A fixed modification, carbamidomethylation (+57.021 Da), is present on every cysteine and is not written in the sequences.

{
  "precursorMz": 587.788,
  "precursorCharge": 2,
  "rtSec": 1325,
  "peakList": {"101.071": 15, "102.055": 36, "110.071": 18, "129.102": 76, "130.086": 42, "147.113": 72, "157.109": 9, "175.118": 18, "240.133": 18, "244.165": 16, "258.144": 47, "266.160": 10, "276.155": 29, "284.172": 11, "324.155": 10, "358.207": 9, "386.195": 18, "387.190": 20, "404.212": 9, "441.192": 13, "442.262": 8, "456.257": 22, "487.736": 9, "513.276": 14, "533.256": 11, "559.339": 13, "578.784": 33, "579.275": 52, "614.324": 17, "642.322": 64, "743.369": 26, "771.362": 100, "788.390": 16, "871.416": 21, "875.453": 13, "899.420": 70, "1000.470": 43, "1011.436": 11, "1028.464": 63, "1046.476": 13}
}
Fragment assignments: 101.071 [immonium Q]; 102.055 [immonium E]; 129.102 [y1-H2O]; 130.086 [y1-NH3]; 147.113 [y1]; 258.144 [y2-H2O]; 276.155 [y2]; 387.190 [y3-NH3]; 404.212 [y3]; 456.257 [b4]; 513.276 [b5]; 533.256 [y4]; 578.784 [precursor-H2O++]; 579.275 [precursor-NH3++]; 614.324 [a6]; 642.322 [b6]; 743.369 [a7]; 771.362 [b7]; 871.416 [y8-H2O]; 899.420 [b8]; 1000.470 [a9]; 1011.436 [b9-NH3]; 1028.464 [b9]
Shortlist:
* REGLGEEQEK	99%
Molecular formula: C47H79N15O20
Calculated mass: 1173.5626 Da
Backbone bonds with an ion: 6 of 9
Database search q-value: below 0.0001
Observed mass: 1173.561 Da

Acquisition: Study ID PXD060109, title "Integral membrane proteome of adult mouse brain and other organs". Species sampled: Mus musculus. Conditions of this sample: genotype: wild type; material: intestine; extract: integral membrane fraction (carbonate-extracted); time: adult. Digestion of the proteins employed trypsin.